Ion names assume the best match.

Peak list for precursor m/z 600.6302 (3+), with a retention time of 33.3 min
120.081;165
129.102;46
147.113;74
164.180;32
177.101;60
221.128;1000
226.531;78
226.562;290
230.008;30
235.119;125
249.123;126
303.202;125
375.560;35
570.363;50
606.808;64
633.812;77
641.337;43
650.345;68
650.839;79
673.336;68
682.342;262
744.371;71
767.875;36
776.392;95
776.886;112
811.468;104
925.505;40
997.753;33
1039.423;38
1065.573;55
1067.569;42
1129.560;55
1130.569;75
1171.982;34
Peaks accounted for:
221.128 a2
682.342 y15²⁺
120.081 immonium F
249.123 b2
235.119 internal PH
303.202 y3
776.886 y17²⁺ M+1
811.468 y9
776.392 y17²⁺
633.812 y14²⁺
1130.569 y13 M+1
147.113 y1
650.345 y15-CH4SO²⁺
673.336 y15-H2O²⁺
1129.560 y13
1065.573 y13-CH4SO
570.363 y6
129.102 y1-H2O
925.505 y11
767.875 y17-NH3²⁺
Top hit: TFSTPHGM(ox)GGPGSGPIGVK, probability 99%
Modifications: oxidation on M8
Bond coverage: 9 of 18
Species: Fervidobacterium gondwanense
Precursor neutral mass: 1798.869 Da
Residues whose order the peaks leave open: T1-F2, S3-T4, G7-M8, P11-S13, G14-I16, G17-V18

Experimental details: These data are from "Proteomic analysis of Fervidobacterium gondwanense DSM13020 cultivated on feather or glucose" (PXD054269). This one is from Fervidobacterium gondwanense DSM 13020. Proteins extracted by bead-beating, short SDS-PAGE migration, single band excised, cysteine alkylation, trypsin digestion; peptides analysed on Orbitrap Exploris 480 in data-dependent mode; spectral counting quantification. Sample details: strain: DSM 13020; genome: CP126501. Enzyme used for proteolysis: trypsin. Analysis was carried out on Orbitrap Exploris 480.